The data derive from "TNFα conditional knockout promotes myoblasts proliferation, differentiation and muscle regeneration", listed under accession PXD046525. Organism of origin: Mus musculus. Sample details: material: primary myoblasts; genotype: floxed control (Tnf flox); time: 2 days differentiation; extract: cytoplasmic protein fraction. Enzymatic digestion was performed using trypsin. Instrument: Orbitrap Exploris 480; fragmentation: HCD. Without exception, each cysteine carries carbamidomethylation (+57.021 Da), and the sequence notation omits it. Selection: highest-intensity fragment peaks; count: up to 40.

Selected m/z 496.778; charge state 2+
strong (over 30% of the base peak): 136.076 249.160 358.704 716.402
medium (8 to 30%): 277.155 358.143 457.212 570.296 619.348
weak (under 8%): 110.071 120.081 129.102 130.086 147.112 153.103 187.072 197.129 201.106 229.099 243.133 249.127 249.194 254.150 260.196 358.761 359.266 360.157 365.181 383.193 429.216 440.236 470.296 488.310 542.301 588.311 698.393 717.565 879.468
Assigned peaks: 147.112 -> y1+ +K | 260.196 -> y2+ +L | 359.266 -> y3+ +V | 488.310 -> y4+ +E | 619.348 -> y5+ +M | 716.402 -> y6+ +P | 358.704 -> y6++ | 879.468 -> y7+ +Y | 440.236 -> y7++ | 277.155 -> b2+ +IY | 129.102 -> y1-H2O+ | 130.086 -> y1-NH3+ | 470.296 -> y4-H2O+ | 698.393 -> y6-H2O+ | 249.160 -> a2+ | 201.106 -> int PM-CO | 229.099 -> int PM | 358.143 -> int PME | 360.157 -> int MEV | 457.212 -> int PMEV | 570.296 -> int PMEVL | 136.076 -> Y immonium
Peptide matches: {"IYPMEVLK": "99%"}
Monoisotopic mass: 991.5412 Da
Intensity explained: 93%
Cleavage: one end was not made by the enzyme